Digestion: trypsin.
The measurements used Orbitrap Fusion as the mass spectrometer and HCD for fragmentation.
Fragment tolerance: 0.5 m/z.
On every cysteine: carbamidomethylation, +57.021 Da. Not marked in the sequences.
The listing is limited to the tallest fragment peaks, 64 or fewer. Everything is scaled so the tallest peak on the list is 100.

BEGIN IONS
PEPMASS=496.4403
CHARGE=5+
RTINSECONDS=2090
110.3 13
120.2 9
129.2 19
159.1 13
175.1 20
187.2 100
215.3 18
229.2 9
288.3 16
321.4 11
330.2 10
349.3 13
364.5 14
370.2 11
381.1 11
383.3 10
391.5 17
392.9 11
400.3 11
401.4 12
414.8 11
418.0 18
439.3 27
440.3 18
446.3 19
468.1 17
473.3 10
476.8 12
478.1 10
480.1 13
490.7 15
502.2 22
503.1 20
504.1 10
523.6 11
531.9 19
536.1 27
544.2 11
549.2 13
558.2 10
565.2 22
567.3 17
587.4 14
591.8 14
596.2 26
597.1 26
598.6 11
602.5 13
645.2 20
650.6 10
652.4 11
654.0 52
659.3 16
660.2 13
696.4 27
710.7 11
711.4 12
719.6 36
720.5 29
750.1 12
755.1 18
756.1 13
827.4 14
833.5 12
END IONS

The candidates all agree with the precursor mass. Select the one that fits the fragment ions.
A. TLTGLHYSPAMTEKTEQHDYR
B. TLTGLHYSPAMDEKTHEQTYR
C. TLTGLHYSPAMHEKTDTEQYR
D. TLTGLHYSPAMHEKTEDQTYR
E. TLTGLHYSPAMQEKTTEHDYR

Option B.

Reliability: 0.99
Fragment assignments:
175.1  y1+
439.3  y3+
567.3  y4+
696.4  y5+
833.5  y6+
654.0  y10++
719.6  y11++
755.1  y12++
215.3  b2+
187.2  a2+